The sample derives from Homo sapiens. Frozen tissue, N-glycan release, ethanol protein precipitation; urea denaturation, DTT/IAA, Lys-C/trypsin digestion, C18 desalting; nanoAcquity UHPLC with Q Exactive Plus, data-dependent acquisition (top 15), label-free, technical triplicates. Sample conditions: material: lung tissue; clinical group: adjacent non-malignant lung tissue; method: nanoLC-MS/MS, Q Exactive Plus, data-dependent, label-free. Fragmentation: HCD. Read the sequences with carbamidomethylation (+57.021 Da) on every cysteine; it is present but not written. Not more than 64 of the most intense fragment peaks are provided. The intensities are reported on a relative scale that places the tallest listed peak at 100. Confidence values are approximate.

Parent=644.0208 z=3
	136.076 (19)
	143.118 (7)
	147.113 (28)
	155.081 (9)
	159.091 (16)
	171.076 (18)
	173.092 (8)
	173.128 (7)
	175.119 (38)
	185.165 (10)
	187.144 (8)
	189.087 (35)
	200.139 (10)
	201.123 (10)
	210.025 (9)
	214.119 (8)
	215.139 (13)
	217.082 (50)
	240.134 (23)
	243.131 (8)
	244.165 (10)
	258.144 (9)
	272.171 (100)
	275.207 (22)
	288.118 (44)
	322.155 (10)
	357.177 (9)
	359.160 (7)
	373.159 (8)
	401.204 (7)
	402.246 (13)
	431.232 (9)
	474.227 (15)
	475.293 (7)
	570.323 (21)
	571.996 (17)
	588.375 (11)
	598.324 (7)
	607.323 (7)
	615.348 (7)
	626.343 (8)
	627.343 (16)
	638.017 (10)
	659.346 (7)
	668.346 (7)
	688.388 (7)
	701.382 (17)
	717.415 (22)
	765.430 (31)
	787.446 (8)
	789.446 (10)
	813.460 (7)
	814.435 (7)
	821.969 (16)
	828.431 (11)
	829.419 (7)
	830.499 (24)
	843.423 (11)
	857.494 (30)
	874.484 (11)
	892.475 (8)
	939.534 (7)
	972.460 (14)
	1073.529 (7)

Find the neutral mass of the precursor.
Multiplying (m/z − 1.00728) by 3 gives a neutral mass of 1929.041 Da.

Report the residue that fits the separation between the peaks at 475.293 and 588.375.
Difference 113.082, in line with leucine or isoleucine (L/I) (residue mass 113.084).

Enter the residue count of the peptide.
It contains 17 residues.

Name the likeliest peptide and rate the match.
SEALKDAQEKLELAEKK
Certainty: very strong
Not ruled out: n/a

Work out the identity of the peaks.
147.113,y(1)+
189.087,a(2)+
215.139,int LE-CO
217.082,b(2)+
240.134,int EK-H2O
243.131,int LE
258.144,int EK
275.207,y(2)+
288.118,b(3)+
401.204,b(4)+
475.293,y(4)+
571.996,y(15)+++
588.375,y(5)+
598.324,b(11)-H2O++
607.323,b(11)++
638.017,precursor-H2O+++
701.382,y(12)++
717.415,y(6)+
765.430,y(13)++
813.460,y(7)-NH3+
821.969,y(14)++
828.431,b(15)++
830.499,y(7)+
843.423,b(8)+
857.494,y(15)++
892.475,b(16)++
972.460,b(9)+